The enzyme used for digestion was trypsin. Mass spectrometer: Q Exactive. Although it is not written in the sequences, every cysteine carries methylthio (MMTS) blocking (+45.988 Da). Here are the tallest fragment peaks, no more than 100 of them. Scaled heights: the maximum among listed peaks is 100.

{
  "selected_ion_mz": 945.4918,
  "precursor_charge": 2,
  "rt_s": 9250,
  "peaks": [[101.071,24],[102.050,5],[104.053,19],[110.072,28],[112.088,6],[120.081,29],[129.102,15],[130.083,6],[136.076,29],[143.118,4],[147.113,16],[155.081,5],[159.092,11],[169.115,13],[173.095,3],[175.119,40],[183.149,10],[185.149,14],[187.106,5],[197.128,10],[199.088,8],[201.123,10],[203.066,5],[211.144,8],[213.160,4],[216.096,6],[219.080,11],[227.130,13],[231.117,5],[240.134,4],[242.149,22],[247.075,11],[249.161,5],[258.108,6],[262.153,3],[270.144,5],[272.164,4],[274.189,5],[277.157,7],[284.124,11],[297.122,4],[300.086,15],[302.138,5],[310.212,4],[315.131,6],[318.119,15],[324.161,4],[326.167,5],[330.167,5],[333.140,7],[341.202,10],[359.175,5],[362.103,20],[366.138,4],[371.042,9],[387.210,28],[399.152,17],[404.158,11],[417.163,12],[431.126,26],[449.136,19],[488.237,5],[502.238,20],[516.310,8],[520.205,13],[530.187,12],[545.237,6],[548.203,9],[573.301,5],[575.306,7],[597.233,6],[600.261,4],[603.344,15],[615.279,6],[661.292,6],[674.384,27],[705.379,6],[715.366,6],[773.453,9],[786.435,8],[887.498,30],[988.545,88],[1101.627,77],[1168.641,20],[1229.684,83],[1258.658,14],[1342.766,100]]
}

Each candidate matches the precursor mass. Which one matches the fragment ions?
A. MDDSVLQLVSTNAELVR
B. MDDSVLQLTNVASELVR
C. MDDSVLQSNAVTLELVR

Candidate B.

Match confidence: 90%
Fragment assignments:
- y1, 175.119
- y2, 274.189
- y4, 516.310
- y5, 603.344
- y6, 674.384
- y7, 773.453
- y8, 887.498
- y9, 988.545
- y10, 1101.627
- y11, 1229.684
- y12, 1342.766
- b2, 247.075
- b3, 362.103
- b4, 449.136
- b5, 548.203
- b6, 661.292
- b4-H2O, 431.126
- b5-H2O, 530.187
- a2, 219.080
- a5, 520.205
- int SV, 187.106
- int DS, 203.066
- int VL, 213.160
- int LQ, 242.149
- int DSV-H2O, 284.124
- int DSV, 302.138
- int SEL, 330.167
- int DDSV, 417.163
- imm(Q), 101.071
- imm(M), 104.053
- imm(R-NH3), 112.088